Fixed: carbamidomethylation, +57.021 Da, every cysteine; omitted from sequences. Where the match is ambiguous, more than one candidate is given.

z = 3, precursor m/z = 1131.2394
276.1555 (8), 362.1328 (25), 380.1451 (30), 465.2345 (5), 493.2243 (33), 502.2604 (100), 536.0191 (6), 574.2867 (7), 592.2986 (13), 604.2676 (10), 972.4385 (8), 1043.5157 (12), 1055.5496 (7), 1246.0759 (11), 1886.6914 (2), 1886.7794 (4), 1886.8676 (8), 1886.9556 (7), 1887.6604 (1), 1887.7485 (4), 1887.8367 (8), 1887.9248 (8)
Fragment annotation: 362.13 = b3-H2O+, 380.15 = b3+, 465.23 = a4+, 493.22 = b4+, 502.26 = y4+, 574.29 = b5-H2O+, 592.30 = b5+, 604.27 = internal-PGTGQY, 1043.52 = y9+, 1887.92 = y16+
Rank 1: DTYLVPVLPGTGQYPEFMLNLAENNIPETR
Reliability: tentative
Neutral mass: 3390.696 Da

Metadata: The sample under study is from Sordaria macrospora. Sample conditions: strain: R19027 (wild type); genotype: wild type; genome: PRJNA391581; material: mycelium; time: 7 days; medium: BMM liquid medium; method: trypsin digestion, pH 8. Digestion of the proteins employed trypsin.